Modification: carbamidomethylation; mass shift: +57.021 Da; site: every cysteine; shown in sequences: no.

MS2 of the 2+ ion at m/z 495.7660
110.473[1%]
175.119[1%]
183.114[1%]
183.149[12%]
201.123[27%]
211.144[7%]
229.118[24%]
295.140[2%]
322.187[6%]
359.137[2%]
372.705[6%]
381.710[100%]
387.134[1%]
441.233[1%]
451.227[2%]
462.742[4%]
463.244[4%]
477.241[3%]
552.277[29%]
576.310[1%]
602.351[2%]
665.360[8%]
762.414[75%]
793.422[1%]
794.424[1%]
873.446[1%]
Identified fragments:
175.12  y1+ +R
322.19  y2+ +F
451.23  y3+ +E
552.28  y4+ +T
665.36  y5+ +I
762.41  y6+ +P
381.71  y6++
229.12  b2+ +VE
372.71  y6-H2O++
873.45  y7-H2O+
201.12  a2+
183.15  int. PI-CO
211.14  int. PI
441.23  int. EPIT
Call: VEPITEFR
Match confidence: 0.99
Mods: none; Calculated monoisotopic mass: 989.5182 Da; Intensity explained: 93%; Source protein: Methylosome subunit pICln (CLNS1A, P54105); Position in protein: 106-113; Neutral mass: 989.517 Da; Stretches of unproven order: V1-E2

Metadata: Sample from Homo sapiens. Fragmentation by HCD.